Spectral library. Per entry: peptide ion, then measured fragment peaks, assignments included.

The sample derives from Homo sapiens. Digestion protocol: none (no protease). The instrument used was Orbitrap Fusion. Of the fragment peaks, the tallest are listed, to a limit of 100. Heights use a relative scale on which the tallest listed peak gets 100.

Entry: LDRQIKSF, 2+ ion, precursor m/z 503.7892
110.071 ... 2
115.087 ... 2
120.081 ... 28 imm. F
129.102 ... 68
130.086 ... 2
136.076 ... 3
147.113 ... 2
149.045 ... 3
157.109 ... 2
166.086 ... 40 y1
167.056 ... 7
171.113 ... 6
173.443 ... 3
180.113 ... 5
183.113 ... 2
201.124 ... 5 a2
203.103 ... 3
207.113 ... 14
216.135 ... 2 internal KS
223.166 ... 2
226.156 ... 3
229.119 ... 6 b2
231.098 ... 2
235.108 ... 10 y2-H2O
239.096 ... 2
242.187 ... 2 internal IK
253.119 ... 35 y2
255.110 ... 3
257.143 ... 2 b4^2
268.142 ... 3
281.051 ... 3
285.167 ... 3 internal RQ
299.062 ... 25
299.688 ... 12
300.130 ... 2
307.194 ... 5
344.977 ... 7
357.224 ... 3 a3
359.029 ... 5
359.197 ... 2
368.193 ... 5 b3-NH3
370.257 ... 6
377.734 ... 4 b6^2
381.214 ... 7 y3
383.168 ... 6
385.220 ... 37 b3
386.738 ... 2
389.733 ... 4 y6^2
393.250 ... 2
397.238 ... 2
398.250 ... 5 internal RQI
402.246 ... 4
403.238 ... 16
407.254 ... 3
411.163 ... 2
412.245 ... 4 b7-H2O^2
412.737 ... 4 b7-NH3^2
415.037 ... 4
415.279 ... 4
421.249 ... 37 b7^2
430.254 ... 7
468.258 ... 6
479.226 ... 2
480.786 ... 5
485.284 ... 21 a4
494.783 ... 3 prec-H2O^2
495.272 ... 2 prec-NH3^2
496.253 ... 19 b4-NH3
509.321 ... 3
513.279 ... 63 b4
526.347 ... 18 internal RQIK
530.305 ... 2
581.342 ... 6
591.384 ... 3
598.369 ... 94 a5
609.337 ... 5 b5-NH3
624.351 ... 2
625.382 ... 3
626.364 ... 68 b5
641.374 ... 26
643.390 ... 46
662.418 ... 2
711.382 ... 3
728.407 ... 2
737.433 ... 2 b6-NH3
745.441 ... 4
754.459 ... 100 b6
761.421 ... 4
775.504 ... 8
778.462 ... 5 y6
805.469 ... 2
813.496 ... 3 a7
823.480 ... 3 b7-H2O
841.490 ... 3 b7
859.502 ... 13
876.457 ... 4 y7-NH3
892.506 ... 2
893.488 ... 11 y7
905.547 ... 2
971.528 ... 4
Match probability: 99%

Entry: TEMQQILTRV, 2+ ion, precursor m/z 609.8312
101.071 ... 6 imm. Q
102.055 ... 2 imm. E
103.547 ... 1
104.053 ... 11 imm. M
110.511 ... 1
120.081 ... 3
133.052 ... 7
135.353 ... 1
135.360 ... 2
135.366 ... 1
136.339 ... 1
140.071 ... 8
144.568 ... 1
148.131 ... 2
149.074 ... 2
158.025 ... 2
159.076 ... 3
166.188 ... 2
167.055 ... 2
167.082 ... 1
171.077 ... 2
173.436 ... 2
173.446 ... 14
180.846 ... 2
183.227 ... 1
185.092 ... 6
188.070 ... 3
198.354 ... 2
203.103 ... 36 a2
213.087 ... 4 b2-H2O
215.139 ... 3 internal LT
225.043 ... 3
231.098 ... 52 b2
239.095 ... 12
242.151 ... 3 internal QI
257.124 ... 2 internal QQ
257.161 ... 3 y2-NH3
260.107 ... 12 internal MQ
260.803 ... 2
274.188 ... 8 y2
275.146 ... 2
276.166 ... 3
285.011 ... 8
299.062 ... 10
309.662 ... 2
318.224 ... 3
318.249 ... 4
318.271 ... 3
335.124 ... 4
345.968 ... 2
355.070 ... 49
357.422 ... 2
371.139 ... 2
375.235 ... 14 y3
379.165 ... 3
388.167 ... 7 internal MQQ
389.252 ... 9
390.563 ... 2
415.036 ... 4
418.995 ... 5
420.259 ... 3 y7-H2O^2
423.661 ... 3
423.732 ... 3
423.762 ... 3
458.134 ... 3
488.320 ... 41 y4
502.336 ... 4
601.404 ... 38 y5
630.395 ... 8
656.968 ... 3
711.451 ... 4 y6-H2O
712.439 ... 9 y6-NH3
729.463 ... 73 y6
758.454 ... 4
787.154 ... 3
839.512 ... 5 y7-H2O
840.498 ... 18 y7-NH3
842.451 ... 4
857.523 ... 56 y7
883.922 ... 7
884.047 ... 4
889.497 ... 9
971.533 ... 5 y8-NH3
988.563 ... 100 y8
988.746 ... 4
1042.553 ... 6
Match probability: 99%

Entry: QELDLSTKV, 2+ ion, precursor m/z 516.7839
101.069 ... 8 a1
102.055 ... 21 imm. E
110.071 ... 18
118.086 ... 11 y1
129.066 ... 5
129.103 ... 100
132.102 ... 16
136.076 ... 67
143.118 ... 4
147.113 ... 5
155.093 ... 5
157.098 ... 4
157.134 ... 4
167.082 ... 5
171.077 ... 4
181.061 ... 6
183.113 ... 4
189.087 ... 5
195.077 ... 13
197.129 ... 9
199.072 ... 5
201.124 ... 11
212.104 ... 13
212.140 ... 8
213.087 ... 11
217.082 ... 30
228.135 ... 5
229.119 ... 21
229.155 ... 6 y2-NH3
230.114 ... 10 a2
239.151 ... 11
240.099 ... 19 b2-H2O
240.135 ... 16
241.082 ... 16 b2-NH3
243.134 ... 16
245.077 ... 47
246.182 ... 30 y2
249.099 ... 6
257.161 ... 5
258.109 ... 8 b2
266.125 ... 16
281.148 ... 10
298.140 ... 6
299.173 ... 4 internal STK-H2O
308.160 ... 4
316.115 ... 16
317.183 ... 5 internal STK
319.152 ... 4
326.170 ... 4
333.193 ... 11
347.230 ... 12 y3
353.183 ... 11 b3-H2O
354.166 ... 15 b3-NH3
369.251 ... 4
375.134 ... 5
399.188 ... 8
423.188 ... 8
431.227 ... 5
434.262 ... 29 y4
439.230 ... 4
444.225 ... 4
451.183 ... 4
452.190 ... 23
456.258 ... 16
458.243 ... 14 b8^2
459.293 ... 30
468.210 ... 44 b4-H2O
469.193 ... 15 b4-NH3
507.778 ... 11 prec-H2O^2
527.331 ... 8
529.336 ... 4 y5-H2O
537.279 ... 5
547.346 ... 22 y5
553.300 ... 4
555.326 ... 7
565.274 ... 12
569.305 ... 6
581.294 ... 20 b5-H2O
614.361 ... 9
617.342 ... 12
622.295 ... 14
624.347 ... 14
642.358 ... 18
650.316 ... 22
662.372 ... 33 y6
668.326 ... 14 b6-H2O
707.337 ... 4
716.412 ... 5
723.341 ... 13
733.353 ... 9
741.387 ... 4
743.406 ... 36
751.346 ... 37
769.374 ... 8 b7-H2O
771.402 ... 44
775.458 ... 19 y7
787.443 ... 5
872.449 ... 24
900.443 ... 26
996.539 ... 5
Match probability: 99%

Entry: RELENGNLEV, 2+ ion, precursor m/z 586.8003
102.052 ... 2
118.086 ... 5 y1
136.076 ... 1
172.072 ... 2 internal NG
173.442 ... 3
183.113 ... 9
211.108 ... 1
215.139 ... 2 internal EL-CO
229.119 ... 17 y2-H2O
240.135 ... 2
243.134 ... 4 internal EL
247.129 ... 1 y2
269.088 ... 1
286.151 ... 3 b2
335.100 ... 1
350.175 ... 2 b6^2
371.241 ... 2 a3
376.173 ... 1
380.121 ... 1
384.686 ... 1
398.192 ... 4 b7-H2O^2
399.236 ... 9 b3
432.716 ... 1
448.184 ... 1
455.225 ... 1 b8-NH3^2
463.739 ... 7 b8^2
500.283 ... 2 a4
519.746 ... 1 b9-NH3^2
528.278 ... 13 b4
545.306 ... 2
614.328 ... 1 a5
642.321 ... 12 b5
671.349 ... 2 a6
699.343 ... 20 b6
716.369 ... 2
768.363 ... 3
785.392 ... 14 a7
795.376 ... 2 b7-H2O
796.360 ... 12 b7-NH3
813.386 ... 100 b7
863.435 ... 4
881.449 ... 4
898.474 ... 54 a8
909.442 ... 3 b8-NH3
926.470 ... 23 b8
1010.490 ... 2
1027.519 ... 7 a9
1028.509 ... 1
1038.488 ... 2 b9-NH3
1055.512 ... 19 b9
1154.575 ... 2
Match probability: 99%